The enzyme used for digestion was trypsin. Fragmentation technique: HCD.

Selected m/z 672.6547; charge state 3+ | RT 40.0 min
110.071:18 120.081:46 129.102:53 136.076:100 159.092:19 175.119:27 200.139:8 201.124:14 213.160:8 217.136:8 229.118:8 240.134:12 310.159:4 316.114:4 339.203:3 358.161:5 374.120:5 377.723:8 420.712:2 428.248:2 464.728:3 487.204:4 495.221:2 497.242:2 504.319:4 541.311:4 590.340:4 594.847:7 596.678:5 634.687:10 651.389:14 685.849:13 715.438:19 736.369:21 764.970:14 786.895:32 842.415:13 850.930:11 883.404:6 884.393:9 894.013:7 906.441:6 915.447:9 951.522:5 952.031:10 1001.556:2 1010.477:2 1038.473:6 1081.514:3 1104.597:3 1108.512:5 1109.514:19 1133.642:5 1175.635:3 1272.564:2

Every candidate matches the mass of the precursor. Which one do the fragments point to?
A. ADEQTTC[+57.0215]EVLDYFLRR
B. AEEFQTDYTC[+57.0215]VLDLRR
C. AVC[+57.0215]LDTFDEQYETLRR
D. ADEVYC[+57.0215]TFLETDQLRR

Best fit: A
Matched b and y ions per candidate: 9 for A, 1 for B, 1 for C and 4 for D.

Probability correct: 0.99
Labelled peaks:
mz,ion
136.076,immonium Y
120.081,immonium F
786.895,y12++
175.119,y1
736.369,y11++
201.124,internal-EV-CO
685.849,y10++
842.415,y13-NH3++
850.930,y13++
915.447,y14++
213.160,internal-VL
229.118,internal-EV
377.723,y5++
906.441,y14-H2O++
541.311,y8++
316.114,b3